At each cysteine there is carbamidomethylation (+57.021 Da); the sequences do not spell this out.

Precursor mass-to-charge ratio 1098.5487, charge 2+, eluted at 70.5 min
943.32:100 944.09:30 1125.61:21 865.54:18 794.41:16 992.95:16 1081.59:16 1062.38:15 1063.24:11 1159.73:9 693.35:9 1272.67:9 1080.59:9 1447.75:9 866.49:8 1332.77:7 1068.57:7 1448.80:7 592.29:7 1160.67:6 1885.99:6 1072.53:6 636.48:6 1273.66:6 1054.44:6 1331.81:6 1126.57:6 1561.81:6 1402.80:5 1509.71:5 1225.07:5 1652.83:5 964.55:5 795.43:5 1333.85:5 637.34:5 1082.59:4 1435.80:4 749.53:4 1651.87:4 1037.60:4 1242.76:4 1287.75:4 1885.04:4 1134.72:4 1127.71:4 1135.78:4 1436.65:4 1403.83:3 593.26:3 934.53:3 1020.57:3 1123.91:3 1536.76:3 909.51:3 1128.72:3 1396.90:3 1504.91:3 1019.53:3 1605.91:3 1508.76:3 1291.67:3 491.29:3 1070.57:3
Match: VLVPGGLLCCYVATTTQMGR
P(correct): 90%
Alternative assignments: none
PTMs: only the fixed ones
Elemental formula: C94H158N26O28S3
Theoretical neutral mass: 2195.0901 Da
Error: -3.3 ppm
Explained intensity: 47%
Bond coverage: 11 of 19
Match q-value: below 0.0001
Taxon: Cutibacterium granulosum
Neutral mass: 2195.083 Da
Order not shown by the fragments: V1-L2, P4-L7, C10-Y11, Q17-R20
What each peak is:
943.32:100[y17++] 944.09:30[none] 1125.61:21[none] 865.54:18[y8] 794.41:16[y7] 992.95:16[y18++] 1081.59:16[none] 1062.38:15[none] 1063.24:11[none] 1159.73:9[none] 693.35:9[y6] 1272.67:9[none] 1080.59:9[none] 1447.75:9[y12] 866.49:8[y8 13C] 1332.77:7[none] 1068.57:7[none] 1448.80:7[y12 13C] 592.29:7[y5] 1160.67:6[none] 1885.99:6[none] 1072.53:6[none] 636.48:6[b7] 1273.66:6[none] 1054.44:6[none] 1331.81:6[b12] 1126.57:6[none] 1561.81:6[none] 1402.80:5[b13] 1509.71:5[none] 1225.07:5[none] 1652.83:5[none] 964.55:5[y9] 795.43:5[y7 13C] 1333.85:5[none] 637.34:5[none] 1082.59:4[none] 1435.80:4[none] 749.53:4[b8] 1651.87:4[none] 1037.60:4[none] 1242.76:4[none] 1287.75:4[y11] 1885.04:4[y17] 1134.72:4[none] 1127.71:4[none] 1135.78:4[none] 1436.65:4[none] 1403.83:3[b13 13C] 593.26:3[y5 13C] 934.53:3[none] 1020.57:3[none] 1123.91:3[none] 1536.76:3[none] 909.51:3[b9] 1128.72:3[none] 1396.90:3[none] 1504.91:3[none] 1019.53:3[none] 1605.91:3[none] 1508.76:3[none] 1291.67:3[none] 491.29:3[y4] 1070.57:3[none]

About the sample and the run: Origin (species): Cutibacterium granulosum DSM 20700. The digesting enzyme was trypsin. Fragmentation: CID; instrument: Orbitrap Fusion Lumos. MS2 resolution: low (0.5 m/z tolerance).